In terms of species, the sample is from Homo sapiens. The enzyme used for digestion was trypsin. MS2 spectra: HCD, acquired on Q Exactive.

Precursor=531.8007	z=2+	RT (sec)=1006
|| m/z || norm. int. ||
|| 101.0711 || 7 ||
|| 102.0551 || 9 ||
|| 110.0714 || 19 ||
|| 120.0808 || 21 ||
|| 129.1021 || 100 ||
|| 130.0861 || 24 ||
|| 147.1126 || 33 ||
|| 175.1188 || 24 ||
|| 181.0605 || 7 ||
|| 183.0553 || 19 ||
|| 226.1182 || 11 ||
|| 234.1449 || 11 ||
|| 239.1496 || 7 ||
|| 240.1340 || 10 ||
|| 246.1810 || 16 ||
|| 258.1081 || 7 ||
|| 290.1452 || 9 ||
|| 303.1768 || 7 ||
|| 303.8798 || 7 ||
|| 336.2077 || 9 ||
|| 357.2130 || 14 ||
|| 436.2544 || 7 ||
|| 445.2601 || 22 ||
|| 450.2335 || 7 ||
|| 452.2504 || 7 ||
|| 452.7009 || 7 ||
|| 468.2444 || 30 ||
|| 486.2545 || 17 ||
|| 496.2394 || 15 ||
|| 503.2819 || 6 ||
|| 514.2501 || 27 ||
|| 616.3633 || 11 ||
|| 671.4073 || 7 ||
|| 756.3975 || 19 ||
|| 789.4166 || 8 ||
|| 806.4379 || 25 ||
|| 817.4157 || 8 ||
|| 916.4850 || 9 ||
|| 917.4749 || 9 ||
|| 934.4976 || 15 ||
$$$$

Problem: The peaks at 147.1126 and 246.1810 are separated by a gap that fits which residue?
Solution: Between the peaks lies a gap of 99.0684, matching valine (V), for which the residue mass is 99.0684.

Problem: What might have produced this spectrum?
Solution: KQW(kyn)LQEVK (prob. 0.90)

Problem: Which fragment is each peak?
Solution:
147.11 y_1
246.18 y_2
503.28 y_4
616.36 y_5
806.44 y_6
934.50 y_7
817.42 b_6
916.49 b_7
129.10 y_1-H2O
130.09 y_1-NH3
357.21 y_3-H2O
486.25 y_4-NH3
789.42 y_6-NH3
917.47 y_7-NH3
239.15 b_2-H2O
240.13 b_2-NH3
450.23 b_7-NH3 2+
101.07 Q immonium
102.06 E immonium

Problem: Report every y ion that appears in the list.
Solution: y1, y2, y4, y5, y6 and y7.

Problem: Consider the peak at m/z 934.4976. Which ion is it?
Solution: m/z 934.4976 is assigned as y_7, that is, the last 7 residues (QWLQEVK), charge 1+.

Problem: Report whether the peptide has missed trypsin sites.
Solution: Cleavage did not occur after K1; the total is 1.